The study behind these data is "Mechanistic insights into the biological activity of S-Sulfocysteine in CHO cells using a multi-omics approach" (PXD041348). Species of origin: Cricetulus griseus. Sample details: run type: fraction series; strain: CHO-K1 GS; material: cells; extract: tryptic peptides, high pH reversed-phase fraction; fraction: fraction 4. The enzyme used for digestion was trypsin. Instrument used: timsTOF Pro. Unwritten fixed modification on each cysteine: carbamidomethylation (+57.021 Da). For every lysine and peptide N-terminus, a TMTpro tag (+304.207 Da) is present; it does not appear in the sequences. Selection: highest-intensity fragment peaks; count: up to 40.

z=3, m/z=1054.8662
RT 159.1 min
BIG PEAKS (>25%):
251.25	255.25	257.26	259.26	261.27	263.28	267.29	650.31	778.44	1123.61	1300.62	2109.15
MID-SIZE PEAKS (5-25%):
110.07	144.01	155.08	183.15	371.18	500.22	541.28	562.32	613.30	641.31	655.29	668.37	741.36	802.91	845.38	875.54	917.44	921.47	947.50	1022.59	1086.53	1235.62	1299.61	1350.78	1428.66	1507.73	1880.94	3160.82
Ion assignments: PLCE internal = 500.22, PLCEL internal = 613.30, y9 2+ = 650.31, y3 = 668.37, PLCELQ internal = 741.36, b4 = 778.44, b7 = 1123.61, y9-CH4SO = 1235.62, y9 = 1299.61
First choice: SLCIPFTPLCELQPGAM(ox)CVCGK
ID confidence: weak, 60%
Runners-up: anything else - weak, 40%
Observed mass: 3161.577 Da